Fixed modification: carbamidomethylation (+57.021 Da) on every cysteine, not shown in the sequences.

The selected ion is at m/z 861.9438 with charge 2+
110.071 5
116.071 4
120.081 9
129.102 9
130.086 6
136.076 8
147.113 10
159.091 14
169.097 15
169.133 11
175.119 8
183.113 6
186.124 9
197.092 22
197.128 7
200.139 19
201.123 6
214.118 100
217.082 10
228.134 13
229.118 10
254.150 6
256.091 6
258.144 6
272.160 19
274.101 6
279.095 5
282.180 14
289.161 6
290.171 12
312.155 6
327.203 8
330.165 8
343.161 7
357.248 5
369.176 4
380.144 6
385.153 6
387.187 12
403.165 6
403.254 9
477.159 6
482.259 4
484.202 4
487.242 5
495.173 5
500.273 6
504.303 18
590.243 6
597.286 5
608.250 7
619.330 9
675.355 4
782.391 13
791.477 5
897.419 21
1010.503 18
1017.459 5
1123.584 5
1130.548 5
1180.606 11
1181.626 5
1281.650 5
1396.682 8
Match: VNIDTGLIDYDTLE[Methyl]K
Assignment confidence: 90%
Mods: methylation on E14
Elemental formula: C76H123N17O28
Calculated mass: 1721.8723 Da
Precursor error: +0.4 ppm
Cleavages seen: 13 of 14
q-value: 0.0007
Source protein: Serine hydroxymethyltransferase, cytosolic (for, P34898)
Location: 166-180
Observed mass: 1721.873 Da
Order not fixed by the main ion series: V1-N2
Explained peaks:
| m/z | ion |
|---|---|
| 129.102 | y1-H2O |
| 130.086 | y1-NH3 |
| 136.076 | imm. Y |
| 147.113 | y1 |
| 186.124 | a2 |
| 197.092 | b2-NH3 |
| 200.139 | internal NI-CO |
| 201.123 | internal ID-CO |
| 214.118 | b2 |
| 217.082 | internal DT |
| 228.134 | internal NI |
| 229.118 | internal ID |
| 256.091 | internal DTG-H2O |
| 272.160 | y2-H2O |
| 274.101 | internal DTG |
| 279.095 | internal DY |
| 290.171 | y2 |
| 312.155 | internal IDT-H2O |
| 327.203 | b3 |
| 330.165 | internal IDT |
| 343.161 | internal NID |
| 380.144 | internal YDT |
| 387.187 | internal IDTG |
| 403.254 | y3 |
| 495.173 | internal DYDT |
| 504.303 | y4 |
| 619.330 | y5 |
| 782.391 | y6 |
| 897.419 | y7 |
| 1010.503 | y8 |
| 1123.584 | y9 |
| 1180.606 | y10 |
| 1281.650 | y11 |
| 1396.682 | y12 |

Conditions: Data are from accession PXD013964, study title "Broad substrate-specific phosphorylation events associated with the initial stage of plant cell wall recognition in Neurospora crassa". The sample derives from Neurospora crassa. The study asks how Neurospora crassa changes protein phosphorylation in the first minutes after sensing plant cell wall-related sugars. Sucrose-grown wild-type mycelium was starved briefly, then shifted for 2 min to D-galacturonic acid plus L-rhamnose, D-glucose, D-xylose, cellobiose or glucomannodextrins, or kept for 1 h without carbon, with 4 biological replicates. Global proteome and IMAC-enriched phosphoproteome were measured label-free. Recorded for this sample: strain: FGSC 2489; genotype: wild type; medium: Vogel's salts, pre-grown on 2% sucrose; treatment: glucomannodextrins; dose: 2 mM; time: 2 minute. The sample was digested using trypsin. Mass spectrometer used: Q Exactive.